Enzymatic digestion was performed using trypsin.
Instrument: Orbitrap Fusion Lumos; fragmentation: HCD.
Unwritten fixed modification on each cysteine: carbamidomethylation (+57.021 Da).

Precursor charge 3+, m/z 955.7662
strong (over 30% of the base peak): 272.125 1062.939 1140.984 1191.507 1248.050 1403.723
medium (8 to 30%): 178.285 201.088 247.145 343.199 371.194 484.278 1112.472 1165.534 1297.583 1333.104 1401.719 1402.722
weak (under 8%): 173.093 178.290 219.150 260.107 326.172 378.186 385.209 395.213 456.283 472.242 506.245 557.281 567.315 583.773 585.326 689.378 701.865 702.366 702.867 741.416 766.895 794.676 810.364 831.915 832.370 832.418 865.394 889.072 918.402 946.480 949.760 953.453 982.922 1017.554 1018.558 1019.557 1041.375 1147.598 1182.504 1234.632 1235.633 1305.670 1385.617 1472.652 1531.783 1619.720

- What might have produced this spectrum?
  AEAVITGVCETDFSGYPDCRDEFVK (confidence 0.99)

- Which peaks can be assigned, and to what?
  173.09 (a2) | 201.09 (b2) | 219.15 (internal FV-CO) | 247.15 (internal FV) | 260.11 (internal VC) | 272.13 (b3) | 343.20 (a4) | 371.19 (b4) | 456.28 (a5) | 484.28 (b5) | 567.32 (b6-H2O) | 585.33 (b6) | 741.42 (b8) | 810.36 (y13²⁺) | 865.39 (y22³⁺) | 889.07 (y23³⁺) | 918.40 (y15²⁺) | 949.76 (precursor-H2O³⁺) | 953.45 (y7) | 982.92 (y16²⁺) | 1062.94 (y17²⁺) | 1112.47 (y18²⁺) | 1140.98 (y19²⁺) | 1165.53 (y9) | 1182.50 (y20-H2O²⁺) | 1191.51 (y20²⁺) | 1248.05 (y21²⁺) | 1297.58 (y22²⁺) | 1333.10 (y23²⁺) | 1385.62 (y11) | 1472.65 (y12) | 1619.72 (y13)